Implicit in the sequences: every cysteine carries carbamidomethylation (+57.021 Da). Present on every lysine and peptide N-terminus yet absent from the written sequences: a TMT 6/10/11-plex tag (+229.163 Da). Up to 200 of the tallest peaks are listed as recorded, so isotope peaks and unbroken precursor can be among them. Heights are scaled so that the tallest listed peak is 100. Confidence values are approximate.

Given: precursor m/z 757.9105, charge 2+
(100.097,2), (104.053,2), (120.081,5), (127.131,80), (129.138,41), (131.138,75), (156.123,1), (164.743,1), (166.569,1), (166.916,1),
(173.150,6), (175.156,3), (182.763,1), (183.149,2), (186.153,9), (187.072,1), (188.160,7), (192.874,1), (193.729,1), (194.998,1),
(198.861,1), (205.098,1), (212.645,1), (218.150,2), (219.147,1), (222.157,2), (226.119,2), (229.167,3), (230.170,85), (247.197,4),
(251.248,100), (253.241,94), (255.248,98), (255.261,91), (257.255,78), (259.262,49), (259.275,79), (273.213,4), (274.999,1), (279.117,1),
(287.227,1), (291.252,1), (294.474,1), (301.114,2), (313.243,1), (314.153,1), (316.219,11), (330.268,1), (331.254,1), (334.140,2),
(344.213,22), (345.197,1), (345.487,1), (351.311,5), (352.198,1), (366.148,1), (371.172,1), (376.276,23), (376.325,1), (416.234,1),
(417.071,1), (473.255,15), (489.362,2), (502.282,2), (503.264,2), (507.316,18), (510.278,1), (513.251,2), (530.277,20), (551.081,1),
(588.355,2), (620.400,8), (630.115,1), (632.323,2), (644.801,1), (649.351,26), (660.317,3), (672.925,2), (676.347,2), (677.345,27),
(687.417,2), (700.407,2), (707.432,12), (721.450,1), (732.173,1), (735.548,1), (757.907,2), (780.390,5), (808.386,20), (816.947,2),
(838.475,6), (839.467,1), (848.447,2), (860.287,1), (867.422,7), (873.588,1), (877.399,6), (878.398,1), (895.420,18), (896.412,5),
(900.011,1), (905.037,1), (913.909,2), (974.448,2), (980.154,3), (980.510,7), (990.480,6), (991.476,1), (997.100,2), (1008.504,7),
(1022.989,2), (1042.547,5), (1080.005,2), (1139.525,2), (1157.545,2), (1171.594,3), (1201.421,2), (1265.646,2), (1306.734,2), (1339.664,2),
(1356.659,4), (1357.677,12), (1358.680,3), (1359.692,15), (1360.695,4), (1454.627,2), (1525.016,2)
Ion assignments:
376.276,y1+ +K
507.316,y2+ +M
620.400,y3+ +L
707.432,y4+ +S
838.475,y5+ +M
344.213,b1+ +N
473.255,b2+ +E
530.277,b3+ +G
677.345,b4+ +F
808.386,b5+ +M
895.420,b6+ +S
1008.504,b7+ +L
513.251,b3-NH3+
660.317,b4-NH3+
877.399,b6-H2O+
316.219,a1+
502.282,a3+
649.351,a4+
780.390,a5+
867.422,a6+
980.510,a7+
757.907,prec++
334.140,int. EGF
366.148,int. FMS
104.053,immonium M
120.081,immonium F
230.170,cleaved tag
127.131,tag reporter
129.138,tag reporter
131.138,tag reporter
878.398,b6-H2O+ iso1
Plausible peptides:
  NEGFMSLMK, high
Mods: only the fixed ones | Chemical formula: C61[13C]8H113N13[15N]2O18S2 | Share of listed intensity explained: 41% | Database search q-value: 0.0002 | Protein match: ADP/ATP translocase (MGAL_10B012675, A0A8B6GV47) | Position in protein: 260-268 | Organism: Mytilus galloprovincialis | Observed mass: 1513.806 Da

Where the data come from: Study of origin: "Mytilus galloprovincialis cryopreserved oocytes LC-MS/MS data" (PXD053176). In terms of species, the sample is from Mytilus galloprovincialis. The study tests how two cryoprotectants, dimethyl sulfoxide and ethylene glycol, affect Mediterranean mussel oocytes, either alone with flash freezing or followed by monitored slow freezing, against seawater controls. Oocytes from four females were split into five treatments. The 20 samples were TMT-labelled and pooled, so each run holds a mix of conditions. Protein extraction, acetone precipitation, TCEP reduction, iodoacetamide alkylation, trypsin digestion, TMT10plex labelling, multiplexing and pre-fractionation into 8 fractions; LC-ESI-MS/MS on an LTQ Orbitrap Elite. Sample conditions: material: oocytes; multiplexed conditions: seawater control, DMSO 1.5 M, ethylene glycol 1.5 M, each cryoprotectant with flash freezing or monitored slow freezing; fraction: 6. The proteins underwent trypsin digestion. Instrument used: LTQ Orbitrap Elite.